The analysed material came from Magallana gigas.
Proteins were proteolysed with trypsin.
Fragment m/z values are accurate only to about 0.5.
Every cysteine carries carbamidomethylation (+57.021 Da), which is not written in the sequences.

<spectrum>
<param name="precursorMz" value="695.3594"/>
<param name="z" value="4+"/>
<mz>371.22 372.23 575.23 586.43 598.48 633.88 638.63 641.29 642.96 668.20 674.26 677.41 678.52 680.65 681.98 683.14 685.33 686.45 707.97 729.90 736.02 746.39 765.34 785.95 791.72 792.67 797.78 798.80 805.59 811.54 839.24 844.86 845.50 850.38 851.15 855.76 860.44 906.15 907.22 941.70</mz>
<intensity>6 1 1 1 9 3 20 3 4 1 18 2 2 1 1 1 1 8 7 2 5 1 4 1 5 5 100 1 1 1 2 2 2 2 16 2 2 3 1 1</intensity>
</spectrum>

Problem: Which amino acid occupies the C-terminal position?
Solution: Residue: lysine (K).

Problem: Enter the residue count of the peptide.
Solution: It contains 26 residues.

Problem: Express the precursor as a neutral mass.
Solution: First m/z − 1.00728, then × 4: 2777.408 Da.

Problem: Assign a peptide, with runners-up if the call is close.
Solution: EVCPGDSIHSLLSVLDVLTGHAAPYK - 0.99

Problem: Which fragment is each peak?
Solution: y6 686.45, y12++ 642.96, y14++ 736.02, y15++ 792.67, y20+++ 707.97, y22+++ 765.34, y23+++ 797.78, y24+++ 851.15, b11++ 598.48, b3-H2O 371.22, b3-H2O M+1 372.23

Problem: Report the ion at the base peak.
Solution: The annotation at m/z 797.78 is y23+++, which stands for the last 23 residues (PGDSIHSLLSVLDVLTGHAAPYK), charge 3+.

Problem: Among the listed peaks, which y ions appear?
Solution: y6, y12, y14, y15, y20, y22, y23 and y24.